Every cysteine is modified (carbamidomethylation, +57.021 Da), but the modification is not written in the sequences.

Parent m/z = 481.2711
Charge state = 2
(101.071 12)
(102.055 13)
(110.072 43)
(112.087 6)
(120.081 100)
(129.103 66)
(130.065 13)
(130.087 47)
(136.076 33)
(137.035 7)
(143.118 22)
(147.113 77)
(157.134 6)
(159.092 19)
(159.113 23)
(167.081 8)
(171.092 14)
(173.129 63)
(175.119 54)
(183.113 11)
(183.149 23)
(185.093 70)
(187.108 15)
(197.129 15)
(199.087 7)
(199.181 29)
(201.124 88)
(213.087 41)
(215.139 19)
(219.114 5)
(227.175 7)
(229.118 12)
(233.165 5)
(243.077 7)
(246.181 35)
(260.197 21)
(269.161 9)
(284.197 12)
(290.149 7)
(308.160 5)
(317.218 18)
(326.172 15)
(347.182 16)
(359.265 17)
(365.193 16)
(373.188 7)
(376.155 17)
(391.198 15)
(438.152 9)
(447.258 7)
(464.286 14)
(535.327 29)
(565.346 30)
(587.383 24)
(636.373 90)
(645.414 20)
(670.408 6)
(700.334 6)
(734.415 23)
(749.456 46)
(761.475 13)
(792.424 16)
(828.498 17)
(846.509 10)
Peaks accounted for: [(147.11, "y1 +K"), (246.18, "y2 +V"), (317.22, "y3 +A"), (464.29, "y4 +F"), (535.33, "y5 +A"), (636.37, "y6 +T"), (749.46, "y7 +L"), (846.51, "y8 +P"), (213.09, "b2 +DP"), (326.17, "b3 +L"), (129.10, "y1-H2O"), (130.09, "y1-NH3"), (447.26, "y4-NH3"), (828.50, "y8-H2O"), (308.16, "b3-H2O"), (185.09, "a2"), (197.13, "LT-H2O internal"), (215.14, "LT internal"), (219.11, "AF internal"), (290.15, "AFA internal"), (391.20, "TAFA internal"), (120.08, "imm. F")]
Call: DPLTAFAVK, almost certain
Modifications: none
Precursor error: -0.4 ppm
Explained intensity: 48%
Observed mass: 960.528 Da

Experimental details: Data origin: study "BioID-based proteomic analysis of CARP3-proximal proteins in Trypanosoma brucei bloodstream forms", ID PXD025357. The sample analysed here came from Trypanosoma brucei. Experimental condition: material: cells; time: bloodstream form. The proteins were cleaved with trypsin. Instrument used: Q Exactive. Fragments with a clear isotope pattern were recalculated as singly charged ions.